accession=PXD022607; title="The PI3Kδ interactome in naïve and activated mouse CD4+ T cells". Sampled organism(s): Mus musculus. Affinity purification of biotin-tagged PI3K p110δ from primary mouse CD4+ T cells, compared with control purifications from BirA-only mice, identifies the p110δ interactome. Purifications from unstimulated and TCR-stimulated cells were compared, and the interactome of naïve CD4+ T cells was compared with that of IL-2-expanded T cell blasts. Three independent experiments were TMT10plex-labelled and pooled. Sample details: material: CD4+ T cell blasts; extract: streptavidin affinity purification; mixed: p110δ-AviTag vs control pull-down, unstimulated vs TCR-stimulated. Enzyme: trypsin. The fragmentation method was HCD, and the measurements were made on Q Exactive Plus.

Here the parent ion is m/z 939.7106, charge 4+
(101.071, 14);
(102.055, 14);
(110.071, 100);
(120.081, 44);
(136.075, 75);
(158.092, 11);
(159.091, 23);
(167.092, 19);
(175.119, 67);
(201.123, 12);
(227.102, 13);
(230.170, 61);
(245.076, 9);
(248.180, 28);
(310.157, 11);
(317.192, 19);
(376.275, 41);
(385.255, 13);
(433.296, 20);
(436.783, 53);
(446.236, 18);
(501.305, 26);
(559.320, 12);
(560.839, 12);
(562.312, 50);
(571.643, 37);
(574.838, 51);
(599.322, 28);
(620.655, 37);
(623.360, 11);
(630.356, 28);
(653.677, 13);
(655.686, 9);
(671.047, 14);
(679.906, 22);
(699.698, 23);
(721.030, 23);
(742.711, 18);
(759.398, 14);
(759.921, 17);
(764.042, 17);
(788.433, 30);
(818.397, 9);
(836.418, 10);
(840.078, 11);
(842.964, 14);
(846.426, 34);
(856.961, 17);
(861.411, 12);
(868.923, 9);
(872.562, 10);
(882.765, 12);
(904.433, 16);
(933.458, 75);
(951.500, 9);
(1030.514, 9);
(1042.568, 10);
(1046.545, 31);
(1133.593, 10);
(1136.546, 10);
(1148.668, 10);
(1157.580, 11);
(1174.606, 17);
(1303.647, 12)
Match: (tmt)-AK(tmt)VDEFPLC(cam)GHM(ox)VSDEYEQLSSEALEAAR
Est. probability: 99%
Modifications: a TMT 6/10/11-plex tag on the N-terminus, a TMT 6/10/11-plex tag on K2, carbamidomethylation on C9 and oxidation on M12 | Molecular formula: C156[13C]8H257N39[15N]2O55S2 | Calculated mass: 3754.8224 Da | Precursor error: -2.4 ppm | Bonds covered: 23 of 28 | Observed mass: 3754.813 Da | Residues whose order the peaks leave open: A1-D4, S14-D15
Fragment ions: 110.07: H immonium | 933.46: y9 | 136.08: Y immonium | 175.12: y1 | 230.17: whole tag | 436.78: b4 2+ | 574.84: b6 2+ | 120.08: F immonium | 620.66: b12 3+ | 571.64: b11 3+ | 846.43: y8 | 1046.55: y10 | 788.43: b10 2+ | 630.36: y6 | 501.31: b5 2+ | 721.03: b15 3+ | 679.91: b8 2+ | 317.19: y3 | 446.24: y4 | 759.92: b9 2+ | 764.04: b16 3+ | 1174.61: y11 | 856.96: b11 2+ | 102.06: E immonium | 101.07: Q immonium | 759.40: y7 | 653.68: b13 3+ | 1303.65: y12 | 559.32: y5 | 861.41: b18 3+ | 201.12: int(LS) | 158.09: y1-NH3 | 1157.58: y11-NH3 | 623.36: b7 2+ | 1148.67: b6 | 872.56: b4 | 818.40: b17 3+ | 245.08: int(DE)